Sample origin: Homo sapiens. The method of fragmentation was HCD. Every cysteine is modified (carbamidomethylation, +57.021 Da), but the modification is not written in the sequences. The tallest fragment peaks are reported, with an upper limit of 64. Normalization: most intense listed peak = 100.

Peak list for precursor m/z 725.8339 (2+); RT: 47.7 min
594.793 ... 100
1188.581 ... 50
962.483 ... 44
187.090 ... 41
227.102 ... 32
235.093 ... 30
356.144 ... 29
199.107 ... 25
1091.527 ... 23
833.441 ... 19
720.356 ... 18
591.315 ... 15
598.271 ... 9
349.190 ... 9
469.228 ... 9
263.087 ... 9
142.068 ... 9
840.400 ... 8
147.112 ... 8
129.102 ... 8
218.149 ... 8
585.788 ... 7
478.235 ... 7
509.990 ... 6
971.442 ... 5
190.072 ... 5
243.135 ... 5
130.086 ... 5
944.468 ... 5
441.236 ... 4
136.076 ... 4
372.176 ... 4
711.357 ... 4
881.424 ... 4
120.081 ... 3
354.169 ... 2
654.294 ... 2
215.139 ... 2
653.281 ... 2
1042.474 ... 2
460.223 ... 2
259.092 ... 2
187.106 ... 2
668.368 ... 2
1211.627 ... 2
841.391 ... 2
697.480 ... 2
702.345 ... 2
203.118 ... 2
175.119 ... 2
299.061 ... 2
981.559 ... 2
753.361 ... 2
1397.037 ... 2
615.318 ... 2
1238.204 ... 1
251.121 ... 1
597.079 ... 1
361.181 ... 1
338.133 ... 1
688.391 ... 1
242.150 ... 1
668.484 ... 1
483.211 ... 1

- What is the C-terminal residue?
  It is lysine (K).

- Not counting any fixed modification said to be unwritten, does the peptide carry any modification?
  No modifications to list.

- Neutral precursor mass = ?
  Applying (m/z − 1.00728) × 2 yields 1449.653 Da.

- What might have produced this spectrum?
  MMPEEIELEMAK
ID confidence: firm, 99%
Other candidates: none close

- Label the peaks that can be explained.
  y1	147.112
y2	218.149
y3	349.190
y4	478.235
y5	591.315
y6	720.356
y7	833.441
y8	962.483
y9	1091.527
y10	1188.581
y10²⁺	594.793
b2	263.087
y1-H2O	129.102
y1-NH3	130.086
y4-H2O	460.223
y6-H2O	702.345
y8-H2O	944.468
y10-H2O²⁺	585.788
a2	235.093
internal-PE-CO	199.107
internal-EI-CO	215.139
internal-PE	227.102
internal-EI	243.135
internal-EE	259.092
internal-PEE-H2O	338.133
internal-PEE	356.144
internal-EEI	372.176
internal-PEEI	469.228
internal-PEEIE	598.271
internal-PEEIEL	711.357

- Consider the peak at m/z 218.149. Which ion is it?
  The ion at m/z 218.149 is y2, corresponding to the last 2 residues (AK), charge 1+.

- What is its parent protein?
  bMERB domain-containing protein 1 (BMERB1, Q96MC5), residues 48 to 59.